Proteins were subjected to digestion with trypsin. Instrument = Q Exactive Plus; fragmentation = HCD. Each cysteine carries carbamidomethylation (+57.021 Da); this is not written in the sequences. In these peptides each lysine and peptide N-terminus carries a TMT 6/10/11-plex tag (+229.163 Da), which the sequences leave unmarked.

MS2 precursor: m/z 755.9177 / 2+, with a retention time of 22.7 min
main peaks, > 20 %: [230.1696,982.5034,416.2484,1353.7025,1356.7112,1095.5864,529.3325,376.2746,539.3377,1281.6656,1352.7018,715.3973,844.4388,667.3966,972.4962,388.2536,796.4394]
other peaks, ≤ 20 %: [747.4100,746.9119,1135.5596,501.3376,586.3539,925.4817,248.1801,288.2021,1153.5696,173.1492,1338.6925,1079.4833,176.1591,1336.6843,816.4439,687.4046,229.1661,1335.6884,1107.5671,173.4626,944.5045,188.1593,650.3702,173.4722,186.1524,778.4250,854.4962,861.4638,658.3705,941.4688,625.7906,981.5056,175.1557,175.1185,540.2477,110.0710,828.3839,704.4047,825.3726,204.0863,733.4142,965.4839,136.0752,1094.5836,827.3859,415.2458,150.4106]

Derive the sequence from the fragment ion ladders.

With a charge of 2+, the precursor at m/z 755.9177 amounts to 1509.821 Da as a neutral molecule.

y series read C-terminus first; origin at water plus a proton (19.018):
y1 376.2746: +357.2568 = K(+229.16)
y2 539.3377: +163.0631 = Y
y3 667.3966: +128.0589 = Q
y4 796.4394: +129.0428 = E
y5 925.4817: +129.0423 = E
y6 982.5034: +57.0217 = G
y7 1095.5864: +113.0830 = L/I
Intact peptide (MH+) less the final y ion: 415.24 = W with the terminal +229.16

Take a proton (1.007) as the start and read the b series from the N-terminus:
b1 416.2484: +415.2411 = W with the terminal +229.16
b2 529.3325: +113.0841 = L/I
b3 586.3539: +57.0214 = G
b4 715.3973: +129.0434 = E
b5 844.4388: +129.0415 = E
b6 972.4962: +128.0574 = Q
b7 1135.5596: +163.0634 = Y
From the final b ion to the whole peptide (MH+ minus water): 357.26 = K(+229.16)

The peptide WIGEEQYK is the match, with a theoretical mass of 1509.823 Da. Note that the steps do not separate L from I.

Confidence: 99%
Ion assignments: [(136.0752, "immonium Y"), (230.1696, "intact tag"), (376.2746, "y1"), (388.2536, "a1"), (416.2484, "b1"), (501.3376, "a2"), (529.3325, "b2"), (539.3377, "y2"), (586.3539, "b3"), (650.3702, "y3-NH3"), (667.3966, "y3"), (687.4046, "a4"), (715.3973, "b4"), (746.9119, "precursor-H2O++"), (747.4100, "precursor-NH3++"), (778.4250, "y4-H2O"), (796.4394, "y4"), (816.4439, "a5"), (844.4388, "b5"), (925.4817, "y5"), (944.5045, "a6"), (965.4839, "y6-NH3"), (972.4962, "b6"), (982.5034, "y6"), (1095.5864, "y7"), (1107.5671, "a7"), (1135.5596, "b7")]